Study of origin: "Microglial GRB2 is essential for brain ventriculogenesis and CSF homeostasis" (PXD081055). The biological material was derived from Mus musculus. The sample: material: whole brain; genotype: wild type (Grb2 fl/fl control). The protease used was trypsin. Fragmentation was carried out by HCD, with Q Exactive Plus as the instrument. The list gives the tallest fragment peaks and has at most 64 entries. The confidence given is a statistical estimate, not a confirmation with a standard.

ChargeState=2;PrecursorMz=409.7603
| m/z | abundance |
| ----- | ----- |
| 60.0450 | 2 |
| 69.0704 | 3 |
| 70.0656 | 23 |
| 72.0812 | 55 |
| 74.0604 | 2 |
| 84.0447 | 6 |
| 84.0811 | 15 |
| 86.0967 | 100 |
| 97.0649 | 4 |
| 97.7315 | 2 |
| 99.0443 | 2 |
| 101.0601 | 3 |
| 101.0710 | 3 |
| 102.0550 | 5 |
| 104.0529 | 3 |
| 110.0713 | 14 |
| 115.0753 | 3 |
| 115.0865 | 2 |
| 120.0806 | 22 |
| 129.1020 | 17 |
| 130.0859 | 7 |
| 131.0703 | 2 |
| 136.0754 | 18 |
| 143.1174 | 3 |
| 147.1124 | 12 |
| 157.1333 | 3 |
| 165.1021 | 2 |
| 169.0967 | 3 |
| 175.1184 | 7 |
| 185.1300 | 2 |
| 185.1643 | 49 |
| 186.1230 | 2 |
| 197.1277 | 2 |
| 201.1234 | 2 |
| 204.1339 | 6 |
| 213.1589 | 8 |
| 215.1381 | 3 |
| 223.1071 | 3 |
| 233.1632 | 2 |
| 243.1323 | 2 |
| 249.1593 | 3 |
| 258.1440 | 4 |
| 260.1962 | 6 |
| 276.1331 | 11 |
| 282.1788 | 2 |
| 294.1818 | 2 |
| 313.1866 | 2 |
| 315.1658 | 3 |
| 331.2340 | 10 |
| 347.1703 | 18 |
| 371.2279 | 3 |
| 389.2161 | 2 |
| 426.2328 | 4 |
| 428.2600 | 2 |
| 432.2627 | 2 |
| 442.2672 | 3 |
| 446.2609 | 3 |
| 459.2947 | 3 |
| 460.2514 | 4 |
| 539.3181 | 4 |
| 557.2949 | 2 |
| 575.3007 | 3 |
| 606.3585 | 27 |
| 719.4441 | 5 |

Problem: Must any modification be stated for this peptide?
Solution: None.

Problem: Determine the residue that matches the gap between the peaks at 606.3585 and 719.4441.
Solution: The gap amounts to 113.0856; the matching residue is leucine or isoleucine (L/I) at residue mass 113.0841.

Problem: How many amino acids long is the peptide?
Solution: 7 amino acid residues.

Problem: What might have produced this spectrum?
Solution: VIFQALK
Posterior probability: 0.99

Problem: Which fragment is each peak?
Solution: 86.0967 -> imm(L/I) | 72.0812 -> imm(V) | 185.1643 -> a2 | 606.3585 -> y5 | 120.0806 -> imm(F) | 347.1703 -> internal FQA | 129.1020 -> y1-H2O | 84.0811 -> imm(K-NH3) | 147.1124 -> y1 | 276.1331 -> internal FQ | 331.2340 -> y3 | 213.1589 -> b2 | 130.0859 -> y1-NH3 | 260.1962 -> y2 | 84.0447 -> imm(Q-NH3) | 719.4441 -> y6 | 460.2514 -> internal IFQA | 442.2672 -> y4-NH3 | 157.1333 -> internal AL-CO | 101.0710 -> imm(Q) | 459.2947 -> y4 | 313.1866 -> internal QAL | 185.1300 -> internal AL | 389.2161 -> internal IFQ
Looks chimeric with: KEPALLELEGK, charge 3, m/z 409.57; its peaks: 204.1339 -> y2 | 258.1440 -> b2 | 426.2328 -> b4 | 446.2609 -> y4 | 539.3181 -> b5 | 575.3007 -> y5